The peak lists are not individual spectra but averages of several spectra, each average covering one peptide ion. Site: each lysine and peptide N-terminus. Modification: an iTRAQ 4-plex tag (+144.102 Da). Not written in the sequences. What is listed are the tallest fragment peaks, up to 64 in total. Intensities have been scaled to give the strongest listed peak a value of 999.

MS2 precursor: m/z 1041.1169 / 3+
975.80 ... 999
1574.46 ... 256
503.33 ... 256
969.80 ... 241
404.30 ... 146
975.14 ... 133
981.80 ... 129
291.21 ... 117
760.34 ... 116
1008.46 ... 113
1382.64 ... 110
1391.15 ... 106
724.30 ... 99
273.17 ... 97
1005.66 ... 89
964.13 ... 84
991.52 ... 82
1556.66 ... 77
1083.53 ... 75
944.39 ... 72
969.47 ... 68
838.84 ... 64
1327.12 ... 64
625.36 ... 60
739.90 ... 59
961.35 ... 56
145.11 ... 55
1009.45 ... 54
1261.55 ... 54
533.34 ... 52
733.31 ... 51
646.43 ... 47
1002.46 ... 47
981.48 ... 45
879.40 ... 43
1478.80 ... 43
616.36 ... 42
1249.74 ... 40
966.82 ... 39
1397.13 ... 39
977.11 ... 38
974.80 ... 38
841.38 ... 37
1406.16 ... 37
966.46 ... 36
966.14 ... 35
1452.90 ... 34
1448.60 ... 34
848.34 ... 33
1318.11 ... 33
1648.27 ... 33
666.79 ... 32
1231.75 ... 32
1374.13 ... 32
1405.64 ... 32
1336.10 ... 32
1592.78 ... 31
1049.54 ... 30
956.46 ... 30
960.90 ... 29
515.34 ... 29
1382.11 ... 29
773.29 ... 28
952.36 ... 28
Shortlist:
#1 QNGSNDS(ph)DRYS(ph)DNDEDSKIELK, probability 80%
#2 QNGSNDS(ph)DRY(ph)SDNDEDSKIELK, probability 10%
The fragments leave the site open.
Protein match: Lamina-associated polypeptide 2, isoforms beta/delta/epsilon/gamma (Tmpo, Q61029)
Species: Mus musculus
Peak annotations for the first candidate: 503.33 (y6++), 404.30 (y2), 291.21 (y1), 760.34 (b6), 1008.46 (prec-H3PO4+++), 273.17 (b1), 1005.66 (y6), 991.52 (y14-H3PO4++), 944.39 (b8-H3PO4), 625.36 (y8++), 739.90 (y10++), 145.11 (whole tag), 533.34 (y3), 646.43 (y4), 1478.80 (y10), 616.36 (y8-H2O++), 1249.74 (y8), 515.34 (y3-H2O), 773.29 (b12-H3PO4++), 952.36 (b15-H3PO4++)

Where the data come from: In terms of species, the sample is from Mus musculus. The spectra were recorded with HCD fragmentation.